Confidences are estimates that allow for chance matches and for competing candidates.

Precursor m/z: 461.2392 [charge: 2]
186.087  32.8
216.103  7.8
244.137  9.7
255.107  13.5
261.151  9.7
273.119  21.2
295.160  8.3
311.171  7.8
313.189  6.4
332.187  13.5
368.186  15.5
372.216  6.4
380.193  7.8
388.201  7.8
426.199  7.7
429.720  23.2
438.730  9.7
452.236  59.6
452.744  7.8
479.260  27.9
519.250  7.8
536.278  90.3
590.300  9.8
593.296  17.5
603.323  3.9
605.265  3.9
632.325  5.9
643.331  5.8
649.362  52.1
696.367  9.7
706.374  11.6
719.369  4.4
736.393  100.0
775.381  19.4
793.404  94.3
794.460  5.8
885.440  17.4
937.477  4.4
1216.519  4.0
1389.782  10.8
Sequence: AGSLGGFANK
How sure: 99%
Mods: none; Theoretical neutral mass: 920.4716 Da; Error: -8.4 ppm; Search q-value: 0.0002; From protein: OmpK36 (ompK36, A0A2I6SEJ7); Residues: 271-280; Taxon: Klebsiella pneumoniae; Neutral mass: 920.464 Da
Fragment matches: y2 261.151 | y3 332.187 | y4 479.260 | y5 536.278 | y6 593.296 | y7 706.374 | y8 793.404 | b3 216.103 | b7 590.300 | b9 775.381 | y2-NH3 244.137 | y5-NH3 519.250 | y8-H2O^2 388.201 | b4-H2O 311.171 | b5-H2O 368.186 | b8-H2O 643.331 | parent-H2O^2 452.236 | parent-NH3^2 452.744 | int. AN 186.087

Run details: The sample was prepared from Klebsiella pneumoniae subsp. pneumoniae KP5-1. Enzyme used for proteolysis: trypsin. The instrument was TripleTOF 5600.